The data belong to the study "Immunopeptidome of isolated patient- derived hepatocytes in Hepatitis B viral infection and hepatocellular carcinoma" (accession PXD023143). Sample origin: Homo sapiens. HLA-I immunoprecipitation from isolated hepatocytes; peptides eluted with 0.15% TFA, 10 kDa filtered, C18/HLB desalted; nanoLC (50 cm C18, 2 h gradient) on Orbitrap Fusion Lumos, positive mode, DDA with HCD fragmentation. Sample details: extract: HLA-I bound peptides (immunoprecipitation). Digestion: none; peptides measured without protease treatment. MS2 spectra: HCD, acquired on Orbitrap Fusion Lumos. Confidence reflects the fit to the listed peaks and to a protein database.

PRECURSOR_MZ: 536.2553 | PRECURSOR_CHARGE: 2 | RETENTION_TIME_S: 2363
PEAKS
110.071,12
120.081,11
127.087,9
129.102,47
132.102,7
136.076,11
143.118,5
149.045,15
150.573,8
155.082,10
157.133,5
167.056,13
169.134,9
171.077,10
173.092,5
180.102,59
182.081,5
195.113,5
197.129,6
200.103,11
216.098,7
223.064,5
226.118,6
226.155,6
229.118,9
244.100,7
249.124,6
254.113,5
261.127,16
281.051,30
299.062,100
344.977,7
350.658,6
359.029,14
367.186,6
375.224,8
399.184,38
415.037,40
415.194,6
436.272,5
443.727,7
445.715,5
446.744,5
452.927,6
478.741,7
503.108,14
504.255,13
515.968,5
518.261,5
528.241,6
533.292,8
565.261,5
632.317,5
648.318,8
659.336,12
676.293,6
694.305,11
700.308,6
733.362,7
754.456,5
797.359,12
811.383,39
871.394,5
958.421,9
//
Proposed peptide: LM(+15.99)YDGTKEV
Estimated confidence: probable
Formula: C46H74N10O17S
Monoisotopic mass: 1070.4954 Da
Bonds covered: 5 of 8
Taxon: Homo sapiens
Neutral mass: 1070.496 Da
Fragment annotation:
- 375.224: y3
- 533.292: y5
- 648.318: y6
- 811.383: y7
- 958.421: y8
- 261.127: b2
- 229.118: y2-H2O
- 197.129: b2-CH4SO
- 504.255: precursor-CH4SO++
- 136.076: immonium Y